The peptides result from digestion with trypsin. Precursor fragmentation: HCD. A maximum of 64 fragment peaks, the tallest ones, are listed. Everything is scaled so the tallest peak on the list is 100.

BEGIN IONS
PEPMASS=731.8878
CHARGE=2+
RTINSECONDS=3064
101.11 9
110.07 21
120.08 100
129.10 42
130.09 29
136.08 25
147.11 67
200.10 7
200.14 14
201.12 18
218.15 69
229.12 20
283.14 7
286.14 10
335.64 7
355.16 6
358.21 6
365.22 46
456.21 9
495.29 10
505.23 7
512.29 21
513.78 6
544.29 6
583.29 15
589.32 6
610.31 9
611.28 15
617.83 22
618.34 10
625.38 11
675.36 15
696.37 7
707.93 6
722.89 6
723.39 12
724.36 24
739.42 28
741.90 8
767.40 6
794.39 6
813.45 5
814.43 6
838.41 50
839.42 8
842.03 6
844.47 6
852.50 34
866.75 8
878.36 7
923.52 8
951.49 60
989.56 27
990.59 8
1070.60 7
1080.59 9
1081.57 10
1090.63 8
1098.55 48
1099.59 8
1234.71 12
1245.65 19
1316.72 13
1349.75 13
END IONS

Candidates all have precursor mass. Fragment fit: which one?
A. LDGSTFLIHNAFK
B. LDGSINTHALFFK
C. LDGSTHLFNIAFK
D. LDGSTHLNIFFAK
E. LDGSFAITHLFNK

Best fit: D

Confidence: confident
What each peak is: 101.11: imm K; 110.07: imm H; 120.08: imm F; 129.10: y1-H2O; 130.09: y1-NH3; 147.11: y1; 200.14: y2-H2O; 201.12: a2; 218.15: y2; 229.12: b2; 286.14: b3; 355.16: b4-H2O; 365.22: y3; 456.21: b5-H2O; 495.29: y8²⁺; 512.29: y4; 589.32: y10²⁺; 611.28: b6; 617.83: y11²⁺; 625.38: y5; 722.89: precursor-H2O²⁺; 724.36: b7; 739.42: y6; 838.41: b8; 852.50: y7; 951.49: b9; 989.56: y8; 1098.55: b10; 1245.65: b11